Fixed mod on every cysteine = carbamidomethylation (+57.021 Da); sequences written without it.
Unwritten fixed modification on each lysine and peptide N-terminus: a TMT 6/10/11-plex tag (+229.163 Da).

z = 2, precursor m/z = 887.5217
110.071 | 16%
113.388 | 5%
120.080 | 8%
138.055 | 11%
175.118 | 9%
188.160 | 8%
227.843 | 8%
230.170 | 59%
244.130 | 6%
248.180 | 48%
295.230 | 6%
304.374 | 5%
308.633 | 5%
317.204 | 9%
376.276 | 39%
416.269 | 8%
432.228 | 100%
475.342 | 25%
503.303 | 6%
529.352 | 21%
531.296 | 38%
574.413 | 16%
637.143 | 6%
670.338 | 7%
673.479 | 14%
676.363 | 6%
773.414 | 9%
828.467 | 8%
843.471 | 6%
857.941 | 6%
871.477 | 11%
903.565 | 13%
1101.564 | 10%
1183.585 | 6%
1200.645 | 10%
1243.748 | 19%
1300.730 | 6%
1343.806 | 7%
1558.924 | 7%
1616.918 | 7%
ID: SDVPSGVTEVVVK, firm
PTMs: only the fixed ones; Calculated mass: 1773.0290 Da; Intensity explained: 61%; Cleavages seen: 8 of 12; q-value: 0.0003; Protein match: Clusterin (CLU, P10909); Species: Homo sapiens; Precursor neutral mass: 1773.029 Da; Specificity: one end was not made by the enzyme; Order not shown by the fragments: P4-V7, T8-E9
Assigned peaks:
230.170 → whole tag
244.130 → int. SGV
317.204 → b1+
376.276 → y1+
432.228 → b2+
475.342 → y2+
503.303 → a3+
531.296 → b3+
574.413 → y3+
673.479 → y4+
871.477 → b7+
903.565 → y6+
1101.564 → b9+
1200.645 → b10+
1243.748 → y10+

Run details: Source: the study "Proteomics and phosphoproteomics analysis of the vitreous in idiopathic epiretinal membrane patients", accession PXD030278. The sample was sourced from Homo sapiens. Sample details: material: vitreous humor. Enzyme used for proteolysis: trypsin. Instrument used: Orbitrap Exploris 480. Fragmentation used: HCD.